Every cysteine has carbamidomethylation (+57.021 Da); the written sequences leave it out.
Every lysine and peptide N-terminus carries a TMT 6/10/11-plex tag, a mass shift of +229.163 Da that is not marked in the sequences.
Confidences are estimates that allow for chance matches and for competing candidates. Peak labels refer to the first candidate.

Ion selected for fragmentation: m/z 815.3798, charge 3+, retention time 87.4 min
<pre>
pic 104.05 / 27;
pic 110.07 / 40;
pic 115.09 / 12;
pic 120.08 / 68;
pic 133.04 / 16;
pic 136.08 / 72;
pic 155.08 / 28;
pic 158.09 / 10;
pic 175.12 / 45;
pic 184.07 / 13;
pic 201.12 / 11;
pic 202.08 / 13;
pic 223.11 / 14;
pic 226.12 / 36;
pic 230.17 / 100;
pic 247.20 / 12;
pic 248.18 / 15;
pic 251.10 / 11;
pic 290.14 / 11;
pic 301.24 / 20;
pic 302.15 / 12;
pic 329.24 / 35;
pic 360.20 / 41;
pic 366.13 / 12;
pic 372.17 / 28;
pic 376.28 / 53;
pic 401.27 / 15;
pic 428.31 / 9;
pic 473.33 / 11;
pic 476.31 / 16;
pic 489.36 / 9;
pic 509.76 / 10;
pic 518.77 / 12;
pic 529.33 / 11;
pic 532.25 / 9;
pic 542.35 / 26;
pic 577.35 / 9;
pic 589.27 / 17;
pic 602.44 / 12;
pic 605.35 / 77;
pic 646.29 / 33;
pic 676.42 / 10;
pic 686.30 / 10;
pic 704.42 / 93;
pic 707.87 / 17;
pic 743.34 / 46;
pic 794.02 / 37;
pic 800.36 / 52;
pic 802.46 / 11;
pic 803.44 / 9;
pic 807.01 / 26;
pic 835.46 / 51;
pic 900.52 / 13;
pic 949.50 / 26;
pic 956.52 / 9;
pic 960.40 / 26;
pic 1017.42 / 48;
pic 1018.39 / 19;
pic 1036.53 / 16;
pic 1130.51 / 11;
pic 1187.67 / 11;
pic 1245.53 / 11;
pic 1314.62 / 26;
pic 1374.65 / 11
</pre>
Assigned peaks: y1+ +R at 175.12, y3+ +NA at 360.20, y5+ +GD at 532.25, y6+ +G at 589.27, y7+ +G at 646.29, y8+ +P at 743.34, y8++ at 372.17, y9+ +G at 800.36, y10+ +C at 960.40, y11+ +G at 1017.42, y12+ +L at 1130.51, y13+ +D at 1245.53, b1+ +V at 329.24, b2+ +F at 476.31, b3+ +E at 605.35, b4+ +V at 704.42, b5+ +M at 835.46, b6+ +N at 949.50, b7+ +S at 1036.53, b9+ +YD at 1314.62, y1-NH3+ at 158.09, a1+ at 301.24, a3+ at 577.35, a4+ at 676.42, internal GP at 155.08, internal NS-H2O at 184.07, internal NS at 202.08, internal SY-CO at 223.11, internal SY at 251.10, internal SYD at 366.13, immonium M at 104.05, immonium F at 120.08, immonium C(cam) at 133.04, immonium Y at 136.08, tag ion at 230.17
Peptide call: VFEVMNSYDLGCGPGGGDNAR
How sure: 99%
Formula: C100[13C]4H159N28[15N]O35S2; Calculated mass: 2443.1099 Da; Share of listed intensity explained: 70%; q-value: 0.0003; Observed mass: 2443.118 Da

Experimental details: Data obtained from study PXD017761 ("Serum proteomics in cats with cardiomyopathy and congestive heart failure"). In terms of species, the sample is from Felis catus. The sample: material: serum. Proteolysis was carried out with trypsin. For these measurements the instrument was Q Exactive.